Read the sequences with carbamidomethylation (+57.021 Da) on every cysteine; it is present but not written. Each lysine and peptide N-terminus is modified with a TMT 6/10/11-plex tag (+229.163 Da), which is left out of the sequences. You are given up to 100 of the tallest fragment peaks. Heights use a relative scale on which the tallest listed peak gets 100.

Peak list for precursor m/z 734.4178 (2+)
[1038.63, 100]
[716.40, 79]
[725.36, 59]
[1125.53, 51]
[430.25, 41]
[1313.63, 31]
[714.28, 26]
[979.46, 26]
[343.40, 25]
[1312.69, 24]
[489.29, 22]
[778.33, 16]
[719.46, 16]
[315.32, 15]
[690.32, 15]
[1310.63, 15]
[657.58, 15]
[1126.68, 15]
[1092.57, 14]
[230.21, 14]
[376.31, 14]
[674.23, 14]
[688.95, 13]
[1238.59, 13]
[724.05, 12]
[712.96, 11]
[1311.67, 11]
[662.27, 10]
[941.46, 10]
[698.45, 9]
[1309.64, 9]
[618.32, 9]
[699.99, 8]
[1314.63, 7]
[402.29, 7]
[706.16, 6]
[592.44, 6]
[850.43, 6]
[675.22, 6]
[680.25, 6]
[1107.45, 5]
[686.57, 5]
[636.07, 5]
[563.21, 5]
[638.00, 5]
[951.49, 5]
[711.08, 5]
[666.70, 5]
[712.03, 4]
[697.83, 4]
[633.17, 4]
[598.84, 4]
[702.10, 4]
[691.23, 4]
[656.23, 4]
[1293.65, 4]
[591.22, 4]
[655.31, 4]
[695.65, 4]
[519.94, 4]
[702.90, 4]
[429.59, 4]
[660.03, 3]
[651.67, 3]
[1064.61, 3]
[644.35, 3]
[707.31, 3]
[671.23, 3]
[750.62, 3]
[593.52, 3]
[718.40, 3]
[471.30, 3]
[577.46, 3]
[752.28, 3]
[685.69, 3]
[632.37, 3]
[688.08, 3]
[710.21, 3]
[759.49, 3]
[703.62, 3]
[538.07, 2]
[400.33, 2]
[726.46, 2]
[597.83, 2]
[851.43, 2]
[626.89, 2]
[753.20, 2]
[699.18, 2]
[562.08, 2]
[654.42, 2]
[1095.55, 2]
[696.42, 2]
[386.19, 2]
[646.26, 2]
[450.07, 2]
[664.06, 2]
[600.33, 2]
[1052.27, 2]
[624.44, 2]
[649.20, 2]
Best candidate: LSPYCELK
Confidence in the match: high
Modifications: only the fixed ones | Calculated monoisotopic mass: 1466.8209 Da | Mass error: +0.1 ppm | Explained intensity: 46% | Source protein: Phosphatidylethanolamine N-methyltransferase (CHO2, P05374) | Observed mass: 1466.821 Da | Residues the ladder does not order: none
What each peak is: 376.31 y1 | 489.29 y2 | 618.32 y3 | 778.33 y4 | 941.46 y5 | 1038.63 y6 | 1125.53 y7 | 343.40 b1 | 430.25 b2 | 690.32 b4 | 850.43 b5 | 979.46 b6 | 1092.57 b7 | 600.33 y3-H2O | 1107.45 y7-H2O | 315.32 a1 | 402.29 a2 | 725.36 precursor-H2O++ | 691.23 b4 M+1 | 851.43 b5 M+1 | 1126.68 y7 M+1

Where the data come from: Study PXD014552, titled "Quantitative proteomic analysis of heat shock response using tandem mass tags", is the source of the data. This one is from Saccharomyces cerevisiae. Yeast proteome changes during the heat shock response were quantified with TMT 2-plex labelling to assess the precision of peptide-level quantitation using multinotch MS3. Each labelled mix combines two conditions, was fractionated by basic-pH reversed-phase chromatography, and was analysed as a series of fractions; three such experiments were run. Sample details: run type: fraction series; method: TMT 2-plex, multinotch SPS-MS3, Orbitrap Fusion; fraction: fraction 20. MS2 resolution: low (0.5 m/z tolerance).